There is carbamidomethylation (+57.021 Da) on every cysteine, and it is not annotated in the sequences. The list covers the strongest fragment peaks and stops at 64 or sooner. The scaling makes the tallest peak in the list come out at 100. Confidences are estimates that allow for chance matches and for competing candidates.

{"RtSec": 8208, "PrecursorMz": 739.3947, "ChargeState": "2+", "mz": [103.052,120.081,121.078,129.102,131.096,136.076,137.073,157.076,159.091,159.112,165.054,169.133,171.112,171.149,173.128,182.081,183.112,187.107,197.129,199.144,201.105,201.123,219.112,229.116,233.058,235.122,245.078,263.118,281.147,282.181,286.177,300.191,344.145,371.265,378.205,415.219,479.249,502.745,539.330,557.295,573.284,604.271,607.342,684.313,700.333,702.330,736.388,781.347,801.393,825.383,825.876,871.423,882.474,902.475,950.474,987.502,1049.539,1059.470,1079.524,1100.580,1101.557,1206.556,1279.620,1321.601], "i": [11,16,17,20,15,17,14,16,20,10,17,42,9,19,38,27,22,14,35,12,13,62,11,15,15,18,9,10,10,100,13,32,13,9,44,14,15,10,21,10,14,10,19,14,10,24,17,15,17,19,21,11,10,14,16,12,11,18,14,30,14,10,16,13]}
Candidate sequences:
- ISVVEDVEKTPVY: firm, 99%
PTMs: none; Elemental formula: C67H108N14O23; Mass error: +2.5 ppm; Cleavages seen: 10 of 12; Precursor neutral mass: 1476.775 Da
Annotation: imm Y at 136.076, a2+ at 173.128, y1+ at 182.081, b2-H2O+ at 183.112, b2+ at 201.123, y2+ at 281.147, b3-H2O+ at 282.181, internal SVV at 286.177, b3+ at 300.191, internal VED at 344.145, y3+ at 378.205, internal SVVE at 415.219, y4+ at 479.249, y5+ at 607.342, y6+ at 736.388, y8+ at 950.474, y9+ at 1079.524, b10+ at 1100.580

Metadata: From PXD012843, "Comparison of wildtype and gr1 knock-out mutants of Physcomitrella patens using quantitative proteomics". Species sampled: Physcomitrium patens. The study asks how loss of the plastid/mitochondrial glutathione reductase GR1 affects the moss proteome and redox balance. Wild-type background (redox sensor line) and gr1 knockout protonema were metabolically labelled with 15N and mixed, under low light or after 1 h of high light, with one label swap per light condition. Sample details: material: protonema; treatment: high light; time: 1 h; mixed genotypes: wild type background (plastid roGFP2 sensor line) and gr1 knockout. Peptides were generated by digestion with trypsin. Peptides were fragmented with HCD and the spectra were recorded on Q Exactive.